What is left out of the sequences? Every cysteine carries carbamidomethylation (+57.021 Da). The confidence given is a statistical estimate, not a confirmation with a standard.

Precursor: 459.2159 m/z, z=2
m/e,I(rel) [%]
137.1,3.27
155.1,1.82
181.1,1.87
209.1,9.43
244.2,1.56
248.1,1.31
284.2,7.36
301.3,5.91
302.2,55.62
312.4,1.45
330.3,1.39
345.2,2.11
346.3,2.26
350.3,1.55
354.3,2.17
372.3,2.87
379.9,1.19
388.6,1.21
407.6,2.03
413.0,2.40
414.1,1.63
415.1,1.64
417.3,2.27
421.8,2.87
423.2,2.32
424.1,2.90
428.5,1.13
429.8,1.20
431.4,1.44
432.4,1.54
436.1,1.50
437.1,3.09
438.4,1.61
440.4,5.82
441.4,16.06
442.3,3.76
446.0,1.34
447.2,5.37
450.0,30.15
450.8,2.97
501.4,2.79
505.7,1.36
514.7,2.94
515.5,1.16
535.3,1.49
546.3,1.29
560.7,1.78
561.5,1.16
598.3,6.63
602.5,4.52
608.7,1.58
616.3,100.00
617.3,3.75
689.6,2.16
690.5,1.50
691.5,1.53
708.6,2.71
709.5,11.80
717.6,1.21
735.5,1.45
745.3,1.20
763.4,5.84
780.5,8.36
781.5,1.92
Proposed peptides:
* HAYEDFK[Label:13C(6)15N(2)] | very high, 99%
Bonds covered: 5 of 6 | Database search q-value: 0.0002 | Source protein: Signal transduction protein TRAP (traP, Q7A2Q4) | Location: 124-130 | Species: Staphylococcus aureus | Measured neutral mass: 916.417 Da
Peak labels: 209.1 = b2, 284.2 = y2-H2O, 302.2 = y2, 354.3 = b3-H2O, 372.3 = b3, 417.3 = y3, 450.0 = prec-H2O++, 501.4 = b4, 598.3 = b5-H2O, 616.3 = b5, 617.3 = b5 M+1, 709.5 = y5, 780.5 = y6, 781.5 = y6 M+1

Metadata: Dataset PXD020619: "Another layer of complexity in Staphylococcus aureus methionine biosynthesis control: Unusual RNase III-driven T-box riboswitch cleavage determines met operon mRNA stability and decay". Species of origin: Staphylococcus aureus subsp. aureus str. Newman. The digesting enzyme was trypsin. Acquired with CID fragmentation. Fragment tolerance: 0.5 m/z.